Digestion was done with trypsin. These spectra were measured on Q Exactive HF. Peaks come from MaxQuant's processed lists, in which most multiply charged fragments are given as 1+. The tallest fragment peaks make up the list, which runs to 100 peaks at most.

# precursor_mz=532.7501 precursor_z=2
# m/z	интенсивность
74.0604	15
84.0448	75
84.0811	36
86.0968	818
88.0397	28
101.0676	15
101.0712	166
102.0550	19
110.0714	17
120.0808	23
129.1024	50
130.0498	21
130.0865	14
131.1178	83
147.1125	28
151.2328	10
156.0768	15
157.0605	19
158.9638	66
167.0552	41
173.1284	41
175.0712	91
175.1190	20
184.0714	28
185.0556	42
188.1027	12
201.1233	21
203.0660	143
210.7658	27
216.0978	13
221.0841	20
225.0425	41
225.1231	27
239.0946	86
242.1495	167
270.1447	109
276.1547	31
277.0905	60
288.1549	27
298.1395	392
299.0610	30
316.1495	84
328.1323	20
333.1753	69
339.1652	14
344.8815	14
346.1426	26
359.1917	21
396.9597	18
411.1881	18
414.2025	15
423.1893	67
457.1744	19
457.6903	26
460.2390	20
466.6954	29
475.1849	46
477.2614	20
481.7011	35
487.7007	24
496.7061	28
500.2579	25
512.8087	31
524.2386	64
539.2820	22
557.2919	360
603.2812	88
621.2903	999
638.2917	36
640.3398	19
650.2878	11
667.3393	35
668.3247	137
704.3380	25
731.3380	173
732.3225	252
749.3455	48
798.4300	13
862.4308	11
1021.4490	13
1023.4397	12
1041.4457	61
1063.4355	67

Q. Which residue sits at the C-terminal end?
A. K = lysine.

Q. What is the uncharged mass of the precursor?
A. Applying (m/z − 1.00728) × 2 yields 1063.486 Da.

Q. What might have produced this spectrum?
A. {"DSLQPTM(+15.99)EK": 0.99}

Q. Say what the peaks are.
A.
74.0604,Imm-T
84.0448,Imm-E-H2O
84.0811,Imm-K-NH3
86.0968,Imm-L/I
88.0397,a1
101.0712,Imm-Q
102.0550,Imm-E
129.1024,y1-H2O
130.0865,y1-NH3
147.1125,y1
173.1284,internal SL-CO
175.0712,a2
185.0556,b2-H2O
201.1233,internal SL
203.0660,b2
242.1495,internal LQ
276.1547,y2
288.1549,a3
298.1395,b3-H2O
316.1495,b3
328.1323,internal PTM(+15.99)-H2O
346.1426,internal PTM(+15.99)
359.1917,y3-CH4SO
423.1893,y3
460.2390,y4-CH4SO
475.1849,internal PTM(+15.99)E
524.2386,y4
557.2919,y5-CH4SO
603.2812,y5-H2O
621.2903,y5
731.3380,y6-H2O
732.3225,y6-NH3
749.3455,y6
798.4300,y7-CH4SO
862.4308,y7

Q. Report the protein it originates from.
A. CDP-diacylglycerol--glycerol-3-phosphate 3-phosphatidyltransferase (pgsA, A0A060HMF5), residues 7 to 15.

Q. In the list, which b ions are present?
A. b2 and b3.

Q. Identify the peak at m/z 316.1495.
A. The ion b3 accounts for m/z 316.1495: the first 3 residues (DSL), charge 1+.